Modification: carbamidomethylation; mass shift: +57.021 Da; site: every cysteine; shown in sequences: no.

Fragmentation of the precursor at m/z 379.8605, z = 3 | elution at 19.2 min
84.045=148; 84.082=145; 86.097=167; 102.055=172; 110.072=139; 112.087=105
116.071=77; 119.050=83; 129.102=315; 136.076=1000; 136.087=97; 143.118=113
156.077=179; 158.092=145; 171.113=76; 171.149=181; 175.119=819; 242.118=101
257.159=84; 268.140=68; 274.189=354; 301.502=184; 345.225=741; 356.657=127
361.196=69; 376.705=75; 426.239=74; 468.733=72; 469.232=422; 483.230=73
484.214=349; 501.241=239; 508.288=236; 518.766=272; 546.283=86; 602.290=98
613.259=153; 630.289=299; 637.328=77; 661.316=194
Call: QRTDEYAVR
Probability: 99%
Modified residues: none | Molecular formula: C47H76N16O17 | Theoretical neutral mass: 1136.5574 Da | Mass error: +2.0 ppm | Share of listed intensity explained: 65% | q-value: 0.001 | Observed mass: 1136.560 Da | Residues whose order the peaks leave open: Q1-D4
Peak assignments:
84.045,Imm-E-18
102.055,Imm-E
112.087,Imm-R-17
136.076,Imm-Y
143.118,int. AV-28
158.092,y1-17
171.113,int. AV
175.119,y1
242.118,b4-18^2
257.159,y2-17
268.140,b2-17
274.189,y2
345.225,y3
483.230,b4-18
484.214,b4-17
501.241,b4
508.288,y4
602.290,a5
613.259,b5-17
630.289,b5
637.328,y5

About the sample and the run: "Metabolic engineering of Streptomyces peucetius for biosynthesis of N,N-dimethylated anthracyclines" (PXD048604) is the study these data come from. Sample origin: Streptomyces peucetius subsp. caesius. The proteins had been digested by trypsin. How were the spectra acquired? On Q Exactive HF, using HCD.